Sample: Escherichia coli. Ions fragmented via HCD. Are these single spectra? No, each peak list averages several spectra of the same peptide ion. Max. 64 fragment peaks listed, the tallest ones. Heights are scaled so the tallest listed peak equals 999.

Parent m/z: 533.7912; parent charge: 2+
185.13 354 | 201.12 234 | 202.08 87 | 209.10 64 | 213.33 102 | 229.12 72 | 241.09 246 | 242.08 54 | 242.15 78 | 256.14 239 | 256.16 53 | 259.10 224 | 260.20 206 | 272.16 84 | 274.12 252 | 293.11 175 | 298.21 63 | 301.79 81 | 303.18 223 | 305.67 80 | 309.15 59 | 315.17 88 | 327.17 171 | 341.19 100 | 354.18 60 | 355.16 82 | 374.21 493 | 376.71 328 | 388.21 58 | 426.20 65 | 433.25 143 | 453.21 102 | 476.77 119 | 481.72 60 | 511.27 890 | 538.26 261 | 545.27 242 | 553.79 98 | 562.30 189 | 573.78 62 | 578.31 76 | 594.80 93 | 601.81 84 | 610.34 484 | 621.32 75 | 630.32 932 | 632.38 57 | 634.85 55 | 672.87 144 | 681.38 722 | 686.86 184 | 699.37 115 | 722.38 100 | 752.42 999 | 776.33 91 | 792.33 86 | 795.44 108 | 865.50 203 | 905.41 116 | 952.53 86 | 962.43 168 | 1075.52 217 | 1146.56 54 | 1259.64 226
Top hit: NSLAAVHAGAR, probability 0.99
Formula: C44H75N17O14; Matched intensity: 51%; Backbone bonds with an ion: 8 of 10; Source protein: 2-isopropylmalate synthase (leuA, P09151); Residues: 213-223; Stretches of unproven order: G9-R11
Fragment matches: 303.18: y3 | 374.21: y4 | 511.27: y5 | 256.14: y5++ | 610.34: y6 | 305.67: y6++ | 681.38: y7 | 341.19: y7++ | 752.42: y8 | 376.71: y8++ | 865.50: y9 | 433.25: y9++ | 952.53: y10 | 476.77: y10++ | 202.08: b2 | 315.17: b3 | 185.13: LA internal | 201.12: SL internal | 209.10: HA internal | 242.15: AAV internal | 256.16: LAA internal | 272.16: SLA internal